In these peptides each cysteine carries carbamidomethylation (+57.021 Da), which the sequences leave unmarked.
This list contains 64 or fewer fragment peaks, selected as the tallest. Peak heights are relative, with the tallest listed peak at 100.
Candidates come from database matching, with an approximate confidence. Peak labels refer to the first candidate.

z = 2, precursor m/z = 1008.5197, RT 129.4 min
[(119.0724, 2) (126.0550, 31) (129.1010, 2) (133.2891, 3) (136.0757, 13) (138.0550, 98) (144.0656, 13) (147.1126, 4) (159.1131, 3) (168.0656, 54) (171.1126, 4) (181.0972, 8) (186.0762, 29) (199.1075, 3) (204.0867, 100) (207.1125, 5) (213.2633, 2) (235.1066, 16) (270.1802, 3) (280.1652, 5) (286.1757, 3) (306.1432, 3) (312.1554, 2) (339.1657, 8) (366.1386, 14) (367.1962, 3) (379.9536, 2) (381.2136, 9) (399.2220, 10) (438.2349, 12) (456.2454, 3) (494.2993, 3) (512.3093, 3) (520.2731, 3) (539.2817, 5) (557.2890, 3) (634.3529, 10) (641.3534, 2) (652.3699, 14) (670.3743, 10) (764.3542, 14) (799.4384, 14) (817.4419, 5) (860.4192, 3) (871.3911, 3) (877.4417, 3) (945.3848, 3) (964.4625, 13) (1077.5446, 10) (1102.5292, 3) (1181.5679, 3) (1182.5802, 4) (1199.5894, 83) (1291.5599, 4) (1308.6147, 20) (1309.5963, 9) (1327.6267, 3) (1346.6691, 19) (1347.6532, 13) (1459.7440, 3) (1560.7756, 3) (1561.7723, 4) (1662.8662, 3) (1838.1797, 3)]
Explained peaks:
y1 147.1126
y10 1102.5292
y11 1199.5894
y12 1346.6691
y13 1459.7440
y14 1560.7756
b5 456.2454
b6 557.2890
b7 670.3743
b8 817.4419
y1-H2O 129.1010
y11-H2O 1181.5679
y11-NH3 1182.5802
b4-H2O 339.1657
b5-H2O 438.2349
b6-H2O 539.2817
b7-H2O 652.3699
b8-H2O 799.4384
y14 M+1 1561.7723
Ranked matches:
* ATPSVTLFPPSSEELQANK, toss-up
* ASPTVTLFPPSSEELQANK, long shot
The evidence is split between these peptides.
Precursor neutral mass: 2015.025 Da

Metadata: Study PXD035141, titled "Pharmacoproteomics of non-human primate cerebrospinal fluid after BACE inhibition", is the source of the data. Organism(s): Macaca mulatta. Recorded for this sample: material: cerebrospinal fluid. The proteins had been digested by trypsin. The mass spectrometer used was Q Exactive, with HCD as the fragmentation method.